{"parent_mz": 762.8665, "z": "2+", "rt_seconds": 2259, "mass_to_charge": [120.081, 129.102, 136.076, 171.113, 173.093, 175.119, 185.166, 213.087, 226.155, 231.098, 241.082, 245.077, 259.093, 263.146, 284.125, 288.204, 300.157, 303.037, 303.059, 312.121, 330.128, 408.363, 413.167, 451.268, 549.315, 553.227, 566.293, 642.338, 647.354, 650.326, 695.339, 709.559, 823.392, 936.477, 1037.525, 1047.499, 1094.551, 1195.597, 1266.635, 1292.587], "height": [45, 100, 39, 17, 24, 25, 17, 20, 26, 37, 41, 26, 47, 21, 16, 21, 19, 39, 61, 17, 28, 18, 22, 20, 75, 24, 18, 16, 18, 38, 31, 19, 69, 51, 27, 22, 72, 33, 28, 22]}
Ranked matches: {"EEATGTIQEDYLR": 0.99}
Formula: C64H101N17O26
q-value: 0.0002
Peptide ends: one end was not made by the enzyme
Stretches of unproven order: none
Assigned peaks: 175.119 [y1], 288.204 [y2], 451.268 [y3], 566.293 [y4], 695.339 [y5], 823.392 [y6], 936.477 [y7], 1037.525 [y8], 1094.551 [y9], 1195.597 [y10], 1266.635 [y11], 259.093 [b2], 330.128 [b3], 241.082 [b2-18], 312.121 [b3-18], 413.167 [b4-18], 231.098 [a2], 173.093 [int(AT)], 245.077 [int(ED)], 136.076 [imm(Y)]

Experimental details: Source organism: Homo sapiens. The sample: material: organoid conditioned medium; treatment: forskolin; dose: 10 µM; time: 24 h secretion after 5 days differentiation; extract: 10 kDa filtrate, endogenous peptides. Protein digestion was performed with trypsin. The mass spectrometer used was Q Exactive HF, with HCD as the fragmentation method.